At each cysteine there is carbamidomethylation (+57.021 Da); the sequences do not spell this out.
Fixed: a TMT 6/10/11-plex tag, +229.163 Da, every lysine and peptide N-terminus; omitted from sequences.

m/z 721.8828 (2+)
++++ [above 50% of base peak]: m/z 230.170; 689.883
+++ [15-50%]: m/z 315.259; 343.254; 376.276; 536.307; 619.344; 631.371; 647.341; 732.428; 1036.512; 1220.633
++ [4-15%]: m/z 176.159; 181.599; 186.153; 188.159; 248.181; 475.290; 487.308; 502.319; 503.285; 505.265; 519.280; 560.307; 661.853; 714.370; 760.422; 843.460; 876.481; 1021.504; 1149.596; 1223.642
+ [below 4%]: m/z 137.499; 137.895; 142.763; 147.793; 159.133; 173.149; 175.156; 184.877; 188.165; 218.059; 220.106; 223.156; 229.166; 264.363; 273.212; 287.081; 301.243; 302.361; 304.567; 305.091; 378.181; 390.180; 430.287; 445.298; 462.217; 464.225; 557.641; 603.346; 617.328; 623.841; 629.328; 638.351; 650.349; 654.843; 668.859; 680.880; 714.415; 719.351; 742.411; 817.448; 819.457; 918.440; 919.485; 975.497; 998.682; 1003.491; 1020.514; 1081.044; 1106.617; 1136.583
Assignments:
  376.276 y1
  536.307 y2
  343.254 b1
  503.285 b2
  560.307 b3
  647.341 b4
  760.422 b5
  519.280 y2-NH3
  819.457 y5-CH4SO
  876.481 y6-CH4SO
  1036.512 y7-CH4SO
  629.328 b4-H2O
  742.411 b5-H2O
  843.460 b6-CH4SO
  1003.491 b7-CH4SO
  315.259 a1
  475.290 a2
  619.344 a4
  732.428 a5
  689.883 parent-CH4SO²⁺
  287.081 int CGS-H2O
  305.091 int CGS
  230.170 tag ion
Candidates:
  LCGSIM[Oxidation]CK, probability 0.99
Mods: oxidation on M6
Formula: C54[13C]8H109N13[15N]2O17S3
Calculated monoisotopic mass: 1441.7497 Da
Matched intensity: 70%
Bonds covered: 7 of 7
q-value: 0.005
Protein match: Rabenosyn, RAB effector (Rbsn, D3ZL11)
Protein positions: 180-187

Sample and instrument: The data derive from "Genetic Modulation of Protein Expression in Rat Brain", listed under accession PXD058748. The sample was sourced from Rattus norvegicus. Sample conditions: material: whole brain. enzyme=trypsin. Fragment spectra were generated by HCD and measured on Orbitrap Fusion.